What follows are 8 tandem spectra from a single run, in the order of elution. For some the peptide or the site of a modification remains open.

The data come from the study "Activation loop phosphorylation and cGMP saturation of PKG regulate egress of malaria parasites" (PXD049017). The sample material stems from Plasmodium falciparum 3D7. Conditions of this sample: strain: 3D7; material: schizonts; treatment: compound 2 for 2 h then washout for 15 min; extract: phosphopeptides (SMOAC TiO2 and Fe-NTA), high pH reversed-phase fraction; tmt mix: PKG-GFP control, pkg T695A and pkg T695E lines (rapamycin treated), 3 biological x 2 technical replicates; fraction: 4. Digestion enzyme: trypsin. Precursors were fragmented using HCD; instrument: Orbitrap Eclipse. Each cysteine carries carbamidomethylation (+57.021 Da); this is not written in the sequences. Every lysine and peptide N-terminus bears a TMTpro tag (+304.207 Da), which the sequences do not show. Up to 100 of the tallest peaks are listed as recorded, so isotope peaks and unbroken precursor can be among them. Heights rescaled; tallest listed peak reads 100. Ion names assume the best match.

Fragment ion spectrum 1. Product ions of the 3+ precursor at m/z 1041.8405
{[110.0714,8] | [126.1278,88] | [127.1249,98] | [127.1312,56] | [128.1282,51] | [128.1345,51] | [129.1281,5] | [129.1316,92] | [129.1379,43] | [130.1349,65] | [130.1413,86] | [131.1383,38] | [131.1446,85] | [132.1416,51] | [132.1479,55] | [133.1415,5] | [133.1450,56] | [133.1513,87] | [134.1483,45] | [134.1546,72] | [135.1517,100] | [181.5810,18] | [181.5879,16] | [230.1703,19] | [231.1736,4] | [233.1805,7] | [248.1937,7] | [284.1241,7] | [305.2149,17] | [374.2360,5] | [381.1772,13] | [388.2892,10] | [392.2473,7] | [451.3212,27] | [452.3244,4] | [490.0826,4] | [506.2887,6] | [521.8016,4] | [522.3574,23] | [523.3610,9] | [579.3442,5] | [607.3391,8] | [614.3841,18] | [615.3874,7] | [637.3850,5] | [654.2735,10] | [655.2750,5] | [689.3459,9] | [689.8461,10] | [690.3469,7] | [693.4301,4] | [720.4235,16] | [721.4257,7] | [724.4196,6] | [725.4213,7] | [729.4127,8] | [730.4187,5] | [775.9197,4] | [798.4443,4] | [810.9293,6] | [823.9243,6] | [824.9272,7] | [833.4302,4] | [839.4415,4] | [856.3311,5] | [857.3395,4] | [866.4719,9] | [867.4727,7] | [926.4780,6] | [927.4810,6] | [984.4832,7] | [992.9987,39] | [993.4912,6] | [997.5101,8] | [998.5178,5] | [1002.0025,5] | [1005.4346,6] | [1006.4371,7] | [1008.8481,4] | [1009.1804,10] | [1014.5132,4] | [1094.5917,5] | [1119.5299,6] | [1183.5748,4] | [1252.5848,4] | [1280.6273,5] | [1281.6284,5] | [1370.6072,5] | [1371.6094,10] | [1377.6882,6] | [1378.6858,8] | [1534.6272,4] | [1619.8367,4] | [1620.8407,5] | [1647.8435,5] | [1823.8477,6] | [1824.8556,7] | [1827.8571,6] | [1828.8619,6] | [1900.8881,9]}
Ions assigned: y1 451.32, y2 522.36, y3 637.39, y4 724.42, y5 839.44, y6 926.48, y7 997.51, y9 1183.57, y10 1280.63, y11 1377.69, y11 2+ 689.35, b1 392.25, b2 506.29, b3 607.34, b4 720.42, b7-H2O 2+ 521.80, b14-H3PO4 2+ 823.92, b15-H2O 1823.85, a3 579.34, int PAD 284.12, int PPAD 381.18, intact tag 305.21, reporter ion 126.13, reporter ion 127.12, reporter ion 127.13, reporter ion 128.13, reporter ion 128.13, reporter ion 129.13, reporter ion 129.13, reporter ion 129.14, reporter ion 130.13, reporter ion 130.14, reporter ion 131.14, reporter ion 131.14, reporter ion 132.14, reporter ion 132.15, reporter ion 133.14, reporter ion 133.15, reporter ion 133.15, reporter ion 134.15, reporter ion 134.15, reporter ion 135.15, y1 isotope 452.32, y2 isotope 523.36, y11 2+ isotope 689.85, y11 2+ 2nd isotope 690.35, b4 isotope 721.43, y4 isotope 725.42, y6 isotope 927.48, y7 isotope 998.52, y10 isotope 1281.63, y11 isotope 1378.69, b15-H2O isotope 1824.86
Ranked matches:
  SNTLPRSNTSSGAS[Phospho]PPADASDSDAK via the M+2 peak, probability 0.55
  SNTLPRS[Phospho]NTSSGASPPADASDSDAK via the M+2 peak, probability 0.30
  SNTLPRSNTS[Phospho]SGASPPADASDSDAK via the M+2 peak, probability 0.05
  SNTLPRSNTSS[Phospho]GASPPADASDSDAK via the M+2 peak, probability 0.05
Localization is not certain.
Protein: Merozoite surface protein 1 (MSP1, Q8I0U8)

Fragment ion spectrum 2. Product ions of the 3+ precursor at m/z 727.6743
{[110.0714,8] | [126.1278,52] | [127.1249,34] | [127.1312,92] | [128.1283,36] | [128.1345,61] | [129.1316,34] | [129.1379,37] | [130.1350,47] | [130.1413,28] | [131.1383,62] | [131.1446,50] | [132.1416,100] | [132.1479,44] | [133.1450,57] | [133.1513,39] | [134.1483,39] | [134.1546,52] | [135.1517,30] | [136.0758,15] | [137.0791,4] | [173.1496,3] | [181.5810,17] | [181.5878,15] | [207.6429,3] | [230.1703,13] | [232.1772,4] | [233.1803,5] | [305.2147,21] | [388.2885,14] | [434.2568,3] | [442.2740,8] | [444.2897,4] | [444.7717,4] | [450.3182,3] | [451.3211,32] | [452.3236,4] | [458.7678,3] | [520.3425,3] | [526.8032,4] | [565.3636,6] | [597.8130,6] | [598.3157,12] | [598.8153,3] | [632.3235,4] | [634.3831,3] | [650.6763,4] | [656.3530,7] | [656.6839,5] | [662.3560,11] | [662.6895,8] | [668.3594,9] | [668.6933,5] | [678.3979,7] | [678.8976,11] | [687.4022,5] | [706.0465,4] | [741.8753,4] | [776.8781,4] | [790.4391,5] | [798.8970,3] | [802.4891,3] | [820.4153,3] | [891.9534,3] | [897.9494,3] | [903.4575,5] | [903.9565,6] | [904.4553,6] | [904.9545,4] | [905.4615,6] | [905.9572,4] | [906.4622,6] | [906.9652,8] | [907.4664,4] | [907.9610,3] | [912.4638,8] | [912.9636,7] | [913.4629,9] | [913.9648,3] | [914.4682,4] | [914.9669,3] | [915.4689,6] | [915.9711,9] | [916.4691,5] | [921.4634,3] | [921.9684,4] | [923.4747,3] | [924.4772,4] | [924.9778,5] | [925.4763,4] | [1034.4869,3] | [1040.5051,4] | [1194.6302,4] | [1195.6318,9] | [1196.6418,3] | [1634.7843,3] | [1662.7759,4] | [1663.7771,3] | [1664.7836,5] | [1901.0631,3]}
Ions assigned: y1 451.32, y2 565.36, b4 802.49, b5 2+ 458.77, b7 1194.63, b7 2+ 597.81, y3-H2O 634.38, b8-H3PO4 2+ 632.32, imm. Y 136.08, intact tag 305.21, reporter ion 126.13, reporter ion 127.12, reporter ion 127.13, reporter ion 128.13, reporter ion 128.13, reporter ion 129.13, reporter ion 129.14, reporter ion 130.14, reporter ion 130.14, reporter ion 131.14, reporter ion 131.14, reporter ion 132.14, reporter ion 132.15, reporter ion 133.15, reporter ion 133.15, reporter ion 134.15, reporter ion 134.15, reporter ion 135.15, imm. Y isotope 137.08, y1 isotope 452.32, b7 2+ isotope 598.32, b7 2+ 2nd isotope 598.82, b7 isotope 1195.63, b7 2nd isotope 1196.64
Ranked matches:
  RINNNYDS[Phospho]S[Phospho]SNK via the M+1 peak, probability 0.85
  RINNNYDS[Phospho]SS[Phospho]NK via the M+1 peak, probability 0.10
Localization is not certain.
Intensity explained: 74%
Backbone bonds with an ion: 5 of 11
Protein: AP2 domain transcription factor (PF3D7_0604100, C6KSN9)

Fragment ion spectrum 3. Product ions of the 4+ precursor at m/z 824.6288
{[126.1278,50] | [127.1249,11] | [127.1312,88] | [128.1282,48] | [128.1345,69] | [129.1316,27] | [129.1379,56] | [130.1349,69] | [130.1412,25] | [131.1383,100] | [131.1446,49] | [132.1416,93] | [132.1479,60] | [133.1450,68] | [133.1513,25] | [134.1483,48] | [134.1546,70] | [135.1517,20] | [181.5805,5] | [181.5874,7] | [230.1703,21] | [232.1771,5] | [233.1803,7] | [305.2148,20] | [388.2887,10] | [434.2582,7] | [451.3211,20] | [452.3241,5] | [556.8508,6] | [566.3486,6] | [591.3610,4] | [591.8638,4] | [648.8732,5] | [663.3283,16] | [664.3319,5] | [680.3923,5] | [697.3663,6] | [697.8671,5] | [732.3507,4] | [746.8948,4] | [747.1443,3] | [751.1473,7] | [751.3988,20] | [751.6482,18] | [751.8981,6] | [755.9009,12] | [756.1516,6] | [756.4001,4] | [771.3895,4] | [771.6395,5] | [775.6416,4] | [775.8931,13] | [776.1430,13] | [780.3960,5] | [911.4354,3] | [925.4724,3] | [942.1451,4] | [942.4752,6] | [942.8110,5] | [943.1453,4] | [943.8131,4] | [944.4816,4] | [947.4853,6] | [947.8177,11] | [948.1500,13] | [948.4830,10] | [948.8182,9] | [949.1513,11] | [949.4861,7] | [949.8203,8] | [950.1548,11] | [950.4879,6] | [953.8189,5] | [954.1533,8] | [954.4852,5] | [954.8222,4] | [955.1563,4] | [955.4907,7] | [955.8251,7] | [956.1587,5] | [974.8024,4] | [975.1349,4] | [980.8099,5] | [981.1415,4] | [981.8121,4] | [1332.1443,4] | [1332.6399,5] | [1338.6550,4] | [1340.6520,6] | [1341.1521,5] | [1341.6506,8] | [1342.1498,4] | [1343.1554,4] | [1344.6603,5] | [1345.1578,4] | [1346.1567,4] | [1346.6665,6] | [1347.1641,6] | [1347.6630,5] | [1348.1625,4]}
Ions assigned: y1 451.32, y2 566.35, y3 680.39, y4 2+ 556.85, b1 434.26, b3 663.33, y5-H3PO4 2+ 591.36, y6-H3PO4 2+ 648.87, y10-H3PO4 2+ 911.44, b4-H3PO4 732.35, b7-H3PO4 2+ 697.37, intact tag 305.21, reporter ion 126.13, reporter ion 127.12, reporter ion 127.13, reporter ion 128.13, reporter ion 128.13, reporter ion 129.13, reporter ion 129.14, reporter ion 130.13, reporter ion 130.14, reporter ion 131.14, reporter ion 131.14, reporter ion 132.14, reporter ion 132.15, reporter ion 133.15, reporter ion 133.15, reporter ion 134.15, reporter ion 134.15, reporter ion 135.15, y1 isotope 452.32, y5-H3PO4 2+ isotope 591.86, b3 isotope 664.33, b7-H3PO4 2+ isotope 697.87
Ranked matches:
  ENDS[Phospho]KNDS[Phospho]ENDS[Phospho]KNDK, probability 0.95
Intensity explained: 71%
Backbone bonds with an ion: 6 of 15
Protein: Uncharacterized protein (PF3D7_1014900, Q8IJP6)

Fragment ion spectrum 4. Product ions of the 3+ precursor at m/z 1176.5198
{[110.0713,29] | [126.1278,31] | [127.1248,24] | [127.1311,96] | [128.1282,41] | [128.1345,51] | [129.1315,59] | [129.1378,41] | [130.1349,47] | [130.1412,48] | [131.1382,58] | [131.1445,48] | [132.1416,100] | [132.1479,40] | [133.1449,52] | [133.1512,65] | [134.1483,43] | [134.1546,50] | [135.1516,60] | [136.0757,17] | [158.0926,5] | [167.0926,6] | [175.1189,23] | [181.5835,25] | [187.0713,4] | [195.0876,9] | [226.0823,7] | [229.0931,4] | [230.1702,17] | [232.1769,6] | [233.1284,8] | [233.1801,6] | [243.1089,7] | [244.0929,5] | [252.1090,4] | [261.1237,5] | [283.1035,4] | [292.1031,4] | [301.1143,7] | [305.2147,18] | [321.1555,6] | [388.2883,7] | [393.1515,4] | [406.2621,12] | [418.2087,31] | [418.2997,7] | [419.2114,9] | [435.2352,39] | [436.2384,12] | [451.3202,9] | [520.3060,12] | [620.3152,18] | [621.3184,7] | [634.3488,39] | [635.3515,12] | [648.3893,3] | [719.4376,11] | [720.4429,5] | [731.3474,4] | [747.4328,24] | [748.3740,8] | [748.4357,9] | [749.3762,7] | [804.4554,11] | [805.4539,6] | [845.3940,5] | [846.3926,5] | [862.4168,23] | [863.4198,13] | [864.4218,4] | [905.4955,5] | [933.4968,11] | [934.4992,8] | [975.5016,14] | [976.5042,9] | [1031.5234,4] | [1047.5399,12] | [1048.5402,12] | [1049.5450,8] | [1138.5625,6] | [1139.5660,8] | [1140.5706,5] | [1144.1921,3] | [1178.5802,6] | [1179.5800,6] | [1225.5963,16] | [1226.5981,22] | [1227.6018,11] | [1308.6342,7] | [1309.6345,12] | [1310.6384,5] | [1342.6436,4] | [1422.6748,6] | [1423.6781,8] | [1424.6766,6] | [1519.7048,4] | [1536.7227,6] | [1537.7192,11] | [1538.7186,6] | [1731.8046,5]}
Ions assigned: y1 175.12, y3 435.24, y5 620.32, y6 748.37, y7 862.42, y8 975.50, y9 1138.56, y10 1225.60, b1 406.26, b2 520.31, b3 634.35, b4 747.43, b5 804.46, b6 933.50, b7 1047.54, b8 1178.58, y1-NH3 158.09, y2-NH3 321.16, y3-NH3 418.21, y6-NH3 731.35, y7-NH3 845.39, y11-H3PO4 1308.63, y12-H3PO4 1422.67, y13-H3PO4 1536.72, a4 719.44, a6 905.50, int GH-CO 167.09, int GE 187.07, int GH 195.09, int EN-H2O 226.08, int NN 229.09, int PY-CO 233.13, int NQ 243.11, int EN 244.09, int HN 252.11, int PY 261.12, int GEN-H2O 283.10, int GEN 301.11, imm. H 110.07, imm. Y 136.08, intact tag 305.21, reporter ion 126.13, reporter ion 127.12, reporter ion 127.13, reporter ion 128.13, reporter ion 128.13, reporter ion 129.13, reporter ion 129.14, reporter ion 130.13, reporter ion 130.14, reporter ion 131.14, reporter ion 131.14, reporter ion 132.14, reporter ion 132.15, reporter ion 133.14, reporter ion 133.15, reporter ion 134.15, reporter ion 134.15, reporter ion 135.15, y3-NH3 isotope 419.21, y3 isotope 436.24, y5 isotope 621.32, b3 isotope 635.35, a4 isotope 720.44, b4 isotope 748.44, y6 isotope 749.38, b5 isotope 805.45, y7-NH3 isotope 846.39, y7 isotope 863.42, y7 2nd isotope 864.42, b6 isotope 934.50, y8 isotope 976.50, b7 isotope 1048.54, b7 2nd isotope 1049.55, y9 isotope 1139.57, y9 2nd isotope 1140.57, b8 isotope 1179.58, y10 isotope 1226.60, y10 2nd isotope 1227.60, y11-H3PO4 isotope 1309.63, y11-H3PO4 2nd isotope 1310.64, y12-H3PO4 isotope 1423.68, y12-H3PO4 2nd isotope 1424.68, y13-H3PO4 isotope 1537.72, y13-H3PO4 2nd isotope 1538.72
Ranked matches:
  TNNIGENMYNQDGHNNT[Phospho]SYINQGQPYR via the M+1 peak, probability 0.85
  TNNIGENMYNQDGHNNTS[Phospho]YINQGQPYR via the M+1 peak, probability 0.15
Localization is not certain.
Intensity explained: 94%
Backbone bonds with an ion: 16 of 26
Protein: Protein transport protein Sec24A (PF3D7_1361100, C0H5J6)

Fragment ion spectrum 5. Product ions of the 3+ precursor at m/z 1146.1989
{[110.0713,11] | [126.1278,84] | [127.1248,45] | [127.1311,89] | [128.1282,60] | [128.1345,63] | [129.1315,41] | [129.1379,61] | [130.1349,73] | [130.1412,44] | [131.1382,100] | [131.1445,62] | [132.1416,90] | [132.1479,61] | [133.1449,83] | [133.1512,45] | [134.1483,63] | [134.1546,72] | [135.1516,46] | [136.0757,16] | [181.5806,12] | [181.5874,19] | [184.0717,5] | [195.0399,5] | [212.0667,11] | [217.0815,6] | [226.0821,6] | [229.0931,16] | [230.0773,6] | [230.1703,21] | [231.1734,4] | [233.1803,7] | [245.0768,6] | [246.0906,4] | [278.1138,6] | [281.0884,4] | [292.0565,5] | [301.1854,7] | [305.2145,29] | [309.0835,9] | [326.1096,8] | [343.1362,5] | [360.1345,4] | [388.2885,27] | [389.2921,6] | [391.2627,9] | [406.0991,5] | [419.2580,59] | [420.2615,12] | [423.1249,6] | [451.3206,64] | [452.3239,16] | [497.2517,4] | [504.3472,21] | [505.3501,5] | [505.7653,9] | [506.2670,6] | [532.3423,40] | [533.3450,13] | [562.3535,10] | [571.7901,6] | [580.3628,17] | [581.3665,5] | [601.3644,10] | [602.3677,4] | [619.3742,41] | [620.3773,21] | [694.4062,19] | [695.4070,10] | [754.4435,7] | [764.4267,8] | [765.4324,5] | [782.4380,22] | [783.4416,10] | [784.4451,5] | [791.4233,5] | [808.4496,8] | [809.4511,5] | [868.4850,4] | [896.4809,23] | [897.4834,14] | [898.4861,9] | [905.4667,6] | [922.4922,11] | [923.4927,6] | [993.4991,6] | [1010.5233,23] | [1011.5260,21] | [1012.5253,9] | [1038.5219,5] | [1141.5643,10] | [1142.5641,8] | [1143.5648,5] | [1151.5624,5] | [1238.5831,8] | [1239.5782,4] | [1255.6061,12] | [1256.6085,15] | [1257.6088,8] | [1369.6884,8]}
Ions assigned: y1 451.32, y2 580.36, y3 694.41, y4 808.45, y5 922.49, y7 1151.56, b1 419.26, b2 532.34, b3 619.37, b4 782.44, b5 896.48, b6 1010.52, b7 1141.56, b8 1255.61, y2-H2O 562.35, y4-NH3 791.42, y5-NH3 905.47, b3-H2O 601.36, b4-H2O 764.43, b6-NH3 993.50, b8-NH3 1238.58, a1 391.26, a2 504.35, a4 754.44, a5 868.49, int TD 217.08, int NN 229.09, int ND 230.08, int DE 245.08, int NM 246.09, int YN 278.11, int NNN 343.14, int NNM 360.13, imm. Y 136.08, intact tag 305.21, reporter ion 126.13, reporter ion 127.12, reporter ion 127.13, reporter ion 128.13, reporter ion 128.13, reporter ion 129.13, reporter ion 129.14, reporter ion 130.13, reporter ion 130.14, reporter ion 131.14, reporter ion 131.14, reporter ion 132.14, reporter ion 132.15, reporter ion 133.14, reporter ion 133.15, reporter ion 134.15, reporter ion 134.15, reporter ion 135.15, b1 isotope 420.26, y1 isotope 452.32, a2 isotope 505.35, b2 isotope 533.35, y2 isotope 581.37, b3-H2O isotope 602.37, b3 isotope 620.38, y3 isotope 695.41, b4-H2O isotope 765.43, b4 isotope 783.44, b4 2nd isotope 784.45, y4 isotope 809.45, b5 isotope 897.48, b5 2nd isotope 898.49, y5 isotope 923.49, b6 isotope 1011.53, b6 2nd isotope 1012.53, b7 isotope 1142.56, b7 2nd isotope 1143.56, b8-NH3 isotope 1239.58, b8 isotope 1256.61, b8 2nd isotope 1257.61
Ranked matches:
  NISYNNMNLTDENNNNNNDNNNEK via the M+2 peak, probability 0.80
  none of these, probability 0.20

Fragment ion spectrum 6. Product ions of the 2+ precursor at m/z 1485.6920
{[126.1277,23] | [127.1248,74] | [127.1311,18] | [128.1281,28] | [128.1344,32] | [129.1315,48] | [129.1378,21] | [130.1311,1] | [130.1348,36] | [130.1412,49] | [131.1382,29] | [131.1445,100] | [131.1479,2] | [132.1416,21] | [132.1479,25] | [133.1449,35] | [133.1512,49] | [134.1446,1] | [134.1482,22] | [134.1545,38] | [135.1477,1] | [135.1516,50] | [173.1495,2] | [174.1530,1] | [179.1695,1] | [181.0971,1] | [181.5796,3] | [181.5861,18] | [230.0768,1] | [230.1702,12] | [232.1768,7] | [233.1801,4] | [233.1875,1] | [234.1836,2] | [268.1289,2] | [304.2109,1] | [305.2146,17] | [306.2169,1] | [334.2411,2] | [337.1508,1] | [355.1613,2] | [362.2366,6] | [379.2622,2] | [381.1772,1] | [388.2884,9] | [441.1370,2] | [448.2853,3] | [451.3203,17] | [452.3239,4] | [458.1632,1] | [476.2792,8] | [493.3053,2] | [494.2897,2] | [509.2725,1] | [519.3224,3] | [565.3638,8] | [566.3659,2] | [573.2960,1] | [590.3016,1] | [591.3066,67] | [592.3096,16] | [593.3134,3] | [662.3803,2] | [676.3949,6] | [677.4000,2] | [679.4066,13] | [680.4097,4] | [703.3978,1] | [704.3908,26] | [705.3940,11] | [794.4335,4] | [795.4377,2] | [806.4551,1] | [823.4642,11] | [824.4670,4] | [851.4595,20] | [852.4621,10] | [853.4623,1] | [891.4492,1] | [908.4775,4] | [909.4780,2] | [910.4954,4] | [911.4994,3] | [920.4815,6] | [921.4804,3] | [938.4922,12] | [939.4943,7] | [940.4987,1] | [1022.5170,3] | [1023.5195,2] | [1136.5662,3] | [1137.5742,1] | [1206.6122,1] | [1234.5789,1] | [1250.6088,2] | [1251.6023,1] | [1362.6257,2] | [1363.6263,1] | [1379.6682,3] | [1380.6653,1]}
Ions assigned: y1 451.32, y2 565.36, y3 679.41, y4 794.43, y5 908.48, y6 1022.52, y7 1136.57, y8 1250.61, b1 362.24, b2 476.28, b3 591.31, b4 704.39, b5 851.46, b6 938.49, y3-NH3 662.38, y5-NH3 891.45, y9-NH3 1362.63, b3-H2O 573.30, b6-H2O 920.48, a1 334.24, a2 448.29, a4 676.39, a5 823.46, a6 910.50, int ND 230.08, int NNND 458.16, intact tag 305.21, reporter ion 126.13, reporter ion 127.12, reporter ion 127.13, reporter ion 128.13, reporter ion 128.13, reporter ion 129.13, reporter ion 129.14, reporter ion 130.13, reporter ion 130.13, reporter ion 130.14, reporter ion 131.14, reporter ion 131.14, reporter ion 131.15, reporter ion 132.14, reporter ion 132.15, reporter ion 133.14, reporter ion 133.15, reporter ion 134.14, reporter ion 134.15, reporter ion 134.15, reporter ion 135.15, reporter ion 135.15, intact tag isotope 306.22, y1 isotope 452.32, y2 isotope 566.37, b3 isotope 592.31, b3 2nd isotope 593.31, a4 isotope 677.40, y3 isotope 680.41, b4 isotope 705.39, y4 isotope 795.44, a5 isotope 824.47, b5 isotope 852.46, b5 2nd isotope 853.46, y5 isotope 909.48, a6 isotope 911.50, b6-H2O isotope 921.48, b6 isotope 939.49, b6 2nd isotope 940.50, y6 isotope 1023.52, y7 isotope 1137.57, y8 isotope 1251.60, y9-NH3 isotope 1363.63
Ranked matches:
  GNDLFSPTSS[Phospho]SIENNNNDNNK via the M+1 peak, probability 0.30
  GNDLFSPTSSS[Phospho]IENNNNDNNK via the M+1 peak, probability 0.30
  GNDLFSPT[Phospho]SSSIENNNNDNNK via the M+1 peak, probability 0.20
  GNDLFSPTS[Phospho]SSIENNNNDNNK via the M+1 peak, probability 0.15
Localization is not certain.
Protein: RNA helicase (PF3D7_1459000, Q8IKP1)

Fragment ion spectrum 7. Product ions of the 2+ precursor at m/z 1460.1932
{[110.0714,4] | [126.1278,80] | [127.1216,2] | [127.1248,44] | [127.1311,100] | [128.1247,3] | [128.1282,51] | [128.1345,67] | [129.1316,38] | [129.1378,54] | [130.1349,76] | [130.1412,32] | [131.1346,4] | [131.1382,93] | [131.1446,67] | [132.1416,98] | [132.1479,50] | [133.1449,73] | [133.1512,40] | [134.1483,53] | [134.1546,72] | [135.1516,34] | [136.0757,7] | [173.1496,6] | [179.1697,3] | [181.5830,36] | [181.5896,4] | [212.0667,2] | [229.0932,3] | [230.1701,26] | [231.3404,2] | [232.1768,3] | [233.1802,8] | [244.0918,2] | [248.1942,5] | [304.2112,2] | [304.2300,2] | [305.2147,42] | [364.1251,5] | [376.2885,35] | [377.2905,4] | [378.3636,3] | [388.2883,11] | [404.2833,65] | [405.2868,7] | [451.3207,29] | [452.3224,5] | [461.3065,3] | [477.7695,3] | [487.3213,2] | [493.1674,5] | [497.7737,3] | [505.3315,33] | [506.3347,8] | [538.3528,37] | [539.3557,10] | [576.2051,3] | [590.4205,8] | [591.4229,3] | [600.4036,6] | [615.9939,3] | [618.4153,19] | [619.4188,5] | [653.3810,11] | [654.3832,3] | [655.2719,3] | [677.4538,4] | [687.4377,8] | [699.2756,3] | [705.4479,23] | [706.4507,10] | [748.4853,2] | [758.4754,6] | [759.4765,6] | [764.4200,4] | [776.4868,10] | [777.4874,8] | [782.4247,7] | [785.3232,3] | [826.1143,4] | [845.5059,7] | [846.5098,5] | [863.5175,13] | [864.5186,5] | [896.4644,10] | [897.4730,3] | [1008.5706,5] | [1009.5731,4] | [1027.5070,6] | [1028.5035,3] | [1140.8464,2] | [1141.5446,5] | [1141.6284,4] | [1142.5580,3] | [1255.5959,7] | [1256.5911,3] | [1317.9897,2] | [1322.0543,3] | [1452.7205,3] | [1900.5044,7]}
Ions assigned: y1 451.32, y2 538.35, y3 653.38, y4 782.42, y5 896.46, y6 1027.51, y7 1141.54, y8 1255.60, b1 404.28, b2 505.33, b3 618.42, b4 705.45, b5 776.49, b6 863.52, b2-H2O 487.32, b3-H2O 600.40, b4-H2O 687.44, b5-H2O 758.48, b6-H2O 845.51, b7-H2O 1008.57, b11-H3PO4 1452.72, a1 376.29, a3 590.42, a4 677.45, a5 748.49, int NN 229.09, int NE 244.09, imm. Y 136.08, intact tag 305.21, reporter ion 126.13, reporter ion 127.12, reporter ion 127.12, reporter ion 127.13, reporter ion 128.12, reporter ion 128.13, reporter ion 128.13, reporter ion 129.13, reporter ion 129.14, reporter ion 130.13, reporter ion 130.14, reporter ion 131.13, reporter ion 131.14, reporter ion 131.14, reporter ion 132.14, reporter ion 132.15, reporter ion 133.14, reporter ion 133.15, reporter ion 134.15, reporter ion 134.15, reporter ion 135.15, a1 isotope 377.29, b1 isotope 405.29, y1 isotope 452.32, b2 isotope 506.33, y2 isotope 539.36, a3 isotope 591.42, b3 isotope 619.42, y3 isotope 654.38, b4 isotope 706.45, b5-H2O isotope 759.48, b5 isotope 777.49, b6-H2O isotope 846.51, b6 isotope 864.52, y5 isotope 897.47, b7-H2O isotope 1009.57, y6 isotope 1028.50, y7 isotope 1142.56, y8 isotope 1256.59
Ranked matches:
  VTLSASYNS[Phospho]NEINNMNEDSK via the M+1 peak, probability 0.95
Intensity explained: 90%
Backbone bonds with an ion: 14 of 19
Protein: MATH and LRR domain-containing protein PFE0570w (PFE0570w, Q8I3Z1)

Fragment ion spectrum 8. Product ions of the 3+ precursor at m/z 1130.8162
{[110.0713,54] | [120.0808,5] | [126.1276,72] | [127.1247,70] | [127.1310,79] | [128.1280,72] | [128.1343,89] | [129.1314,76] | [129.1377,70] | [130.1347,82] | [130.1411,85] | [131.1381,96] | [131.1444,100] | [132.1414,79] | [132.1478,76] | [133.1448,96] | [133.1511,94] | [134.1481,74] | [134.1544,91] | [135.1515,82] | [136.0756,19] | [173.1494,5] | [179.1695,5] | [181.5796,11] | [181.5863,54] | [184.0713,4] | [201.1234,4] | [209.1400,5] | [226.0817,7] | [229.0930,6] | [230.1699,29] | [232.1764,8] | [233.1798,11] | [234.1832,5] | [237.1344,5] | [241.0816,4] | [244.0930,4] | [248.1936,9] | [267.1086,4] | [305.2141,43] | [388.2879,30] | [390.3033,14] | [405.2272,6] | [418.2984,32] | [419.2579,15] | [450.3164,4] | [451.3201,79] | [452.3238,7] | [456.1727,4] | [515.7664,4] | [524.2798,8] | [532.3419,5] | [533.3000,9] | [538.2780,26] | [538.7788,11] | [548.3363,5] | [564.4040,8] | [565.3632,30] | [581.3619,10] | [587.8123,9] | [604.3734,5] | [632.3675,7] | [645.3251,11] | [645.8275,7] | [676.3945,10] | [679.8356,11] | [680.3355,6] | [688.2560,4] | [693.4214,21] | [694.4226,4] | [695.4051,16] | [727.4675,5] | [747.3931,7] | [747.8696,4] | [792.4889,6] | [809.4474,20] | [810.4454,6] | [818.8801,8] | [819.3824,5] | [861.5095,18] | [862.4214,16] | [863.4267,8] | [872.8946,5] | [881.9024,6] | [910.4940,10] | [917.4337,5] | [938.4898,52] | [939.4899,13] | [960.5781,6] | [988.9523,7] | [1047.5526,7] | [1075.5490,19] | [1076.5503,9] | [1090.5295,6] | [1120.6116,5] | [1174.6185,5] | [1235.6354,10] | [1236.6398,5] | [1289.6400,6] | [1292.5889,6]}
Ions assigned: y1 451.32, y2 565.36, y3 693.42, y4 792.49, b1 418.30, b2 581.36, b3 695.41, b4 809.45, b5 938.49, b6 1075.55, b6 2+ 538.28, b7 1174.62, b7 2+ 587.81, b8 1289.64, b8 2+ 645.33, y2-NH3 548.34, y3-NH3 676.39, y5-H3PO4 861.51, y6-H3PO4 960.58, y7-H3PO4 1120.61, y8-H3PO4 1235.64, b9-H3PO4 2+ 679.84, b11-H3PO4 2+ 818.88, a1 390.30, a5 910.49, a6 1047.55, int HV-CO 209.14, int NE-H2O 226.08, int NN 229.09, int HV 237.13, int NE 244.09, int EH 267.11, imm. H 110.07, imm. Y 136.08, intact tag 305.21, reporter ion 126.13, reporter ion 127.12, reporter ion 127.13, reporter ion 128.13, reporter ion 128.13, reporter ion 129.13, reporter ion 129.14, reporter ion 130.13, reporter ion 130.14, reporter ion 131.14, reporter ion 131.14, reporter ion 132.14, reporter ion 132.15, reporter ion 133.14, reporter ion 133.15, reporter ion 134.15, reporter ion 134.15, reporter ion 135.15, y1 isotope 452.32, b6 2+ isotope 538.78, b8 2+ isotope 645.83, b9-H3PO4 2+ isotope 680.34, y3 isotope 694.42, b4 isotope 810.45, b11-H3PO4 2+ isotope 819.38, b5 isotope 939.49, b6 isotope 1076.55, y8-H3PO4 isotope 1236.64
Ranked matches:
  LYNNEHVDS[Phospho]YDS[Phospho]GVDCVS[Phospho]VQNK, probability 0.98
Intensity explained: 86%
Backbone bonds with an ion: 12 of 21
Protein: Polyadenylate-binding protein-interacting protein 1, putative (PF3D7_1107300, Q8IIS9)